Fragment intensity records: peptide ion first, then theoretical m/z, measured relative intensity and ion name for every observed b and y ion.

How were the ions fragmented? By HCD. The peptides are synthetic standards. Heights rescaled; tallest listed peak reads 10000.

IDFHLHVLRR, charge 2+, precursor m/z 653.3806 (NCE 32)
BEGIN PEAKS
175.119=2800 y1
229.118=200 b2
397.261=100 y6^2
444.304=100 y3
465.791=500 y7^2
513.246=700 b4
539.325=10000 y8^2
543.373=300 y4
566.325=100 b9^2
596.839=400 y9^2
626.330=600 b5
680.431=500 y5
763.389=300 b6
793.516=300 y6
862.457=300 b7
975.541=100 b8
1131.642=600 b9
END PEAKS

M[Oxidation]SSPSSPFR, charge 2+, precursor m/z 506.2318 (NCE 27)
BEGIN PEAKS
175.119=300 y1
235.075=5200 b2
322.107=1200 b3
345.682=2000 y6^2
389.198=500 y7^2
419.240=1400 y3
593.304=1100 y5
690.357=10000 y6
777.389=3401 y7
864.421=1200 y8
END PEAKS

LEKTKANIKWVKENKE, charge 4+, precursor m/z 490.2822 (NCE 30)
BEGIN PEAKS
148.060=5386 y1
243.134=2693 b2
276.155=769 y2
324.172=385 y5^2
390.198=769 y3
453.586=769 y11^3
472.277=385 b4
480.629=769 b12^3
496.284=769 y12^3
519.241=769 y4
523.643=1154 b13^3
529.967=1923 y13^3
530.793=769 y8^2
561.658=769 b14^3
572.665=10000 y14^3
587.335=769 y9^2
600.372=385 b5
604.356=1538 b15^3
606.859=769 b10^2
615.679=6538 y15^3
644.356=769 y10^2
647.336=1923 y5
656.393=1538 b11^2
679.875=1154 y11^2
743.922=769 y12^2
746.404=769 y6
784.962=385 b13^2
785.452=1154 b7
794.446=1923 y13^2
932.484=1538 y7
END PEAKS

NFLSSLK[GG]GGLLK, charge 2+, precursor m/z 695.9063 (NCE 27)
BEGIN PEAKS
147.113=1000 y1
260.197=600 y2
262.119=4399 b2
373.281=200 y3
375.203=3401 b3
430.302=300 y4
462.235=1000 b4
487.324=2200 y5
508.809=300 y9^2
565.351=1400 y10^2
638.885=1801 y11^2
662.351=100 b6
729.462=2000 y6
842.546=1300 y7
904.489=900 b7
929.578=3301 y8
961.510=200 b8
1016.610=10000 y9
1018.532=100 b9
1129.694=2900 y10
1131.616=400 b10
1244.700=600 b11
END PEAKS

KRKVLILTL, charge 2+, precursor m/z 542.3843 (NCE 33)
BEGIN PEAKS
132.102=2100 y1
233.150=9199 y2
285.203=300 b2
313.229=1400 b5^2
346.234=1000 y3
369.771=6099 b6^2
426.313=10000 b7^2
476.837=7202 b8^2
512.367=800 b4
625.451=4399 b5
738.535=10000 b6
851.619=8799 b7
952.667=700 b8
END PEAKS

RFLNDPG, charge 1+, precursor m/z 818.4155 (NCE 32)
BEGIN PEAKS
173.092=200 y2
417.261=100 b3
531.304=400 b4
646.331=10000 b5
END PEAKS

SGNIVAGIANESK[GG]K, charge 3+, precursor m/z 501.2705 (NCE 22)
BEGIN PEAKS
145.061=800 b2
147.113=500 y1
259.104=3601 b3
360.188=900 y5^2
372.188=3501 b4
389.251=400 y2
395.706=1801 y6^2
452.248=800 y7^2
471.256=1899 b5
476.283=2400 y3
480.759=2500 y8^2
516.278=6699 y9^2
542.293=1100 b6
565.812=10000 y10^2
599.315=1700 b7
605.325=1600 y4
622.354=2400 y11^2
679.375=1300 y12^2
707.886=600 y13^2
712.399=1200 b8
719.368=3799 y5
783.436=400 b9
790.405=3999 y6
903.489=300 y7
960.511=700 y8
1031.548=400 y9
END PEAKS

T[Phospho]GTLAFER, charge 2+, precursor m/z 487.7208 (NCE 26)
BEGIN PEAKS
175.119=1100 y1
239.043=200 b2
304.162=700 y2
318.179=200 y5^2
340.090=1000 b3
451.230=3899 y3
453.174=100 b4
522.267=10000 y4
635.351=5298 y5
736.399=400 y6
793.420=600 y7
END PEAKS

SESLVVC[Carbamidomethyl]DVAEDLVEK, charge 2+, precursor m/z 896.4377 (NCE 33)
BEGIN PEAKS
147.113=900 y1
217.082=5298 b2
276.155=1700 y2
304.114=7900 b3
375.224=1500 y3
417.198=4600 b4
488.308=1899 y4
516.266=3301 b5
589.274=300 y10^2
603.335=2400 y5
615.335=600 b6
638.808=300 y11^2
732.377=2000 y6
890.392=200 b8
902.483=1700 y8
1017.510=3000 y9
1177.541=7402 y10
1276.609=10000 y11
1375.677=3301 y12
1488.761=200 y13
1575.793=300 y14
END PEAKS

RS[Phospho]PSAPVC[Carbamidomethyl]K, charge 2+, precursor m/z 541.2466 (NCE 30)
BEGIN PEAKS
147.113=2900 y1
290.118=800 b5^2
307.143=10000 y2
324.107=7500 b2
338.644=1000 b6^2
388.179=400 b7^2
406.212=500 y3
503.265=4600 y4
508.192=300 b4
574.302=700 y5
579.229=3999 b5
758.387=7002 y7
775.350=8999 b7
935.380=2100 b8
END PEAKS

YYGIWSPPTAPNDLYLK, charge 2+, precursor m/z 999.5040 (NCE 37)
BEGIN PEAKS
147.113=900 y1
260.197=1100 y2
327.134=10000 b2
384.155=9800 b3
423.260=1300 y3
497.239=300 b4
536.344=1100 y4
566.306=400 y10^2
614.832=900 y11^2
651.371=500 y5
683.319=400 b5
765.414=200 y6
770.351=900 b6
862.467=4600 y7
933.504=1100 y8
1034.552=600 y9
1131.604=1500 y10
1228.657=3899 y11
1315.689=600 y12
END PEAKS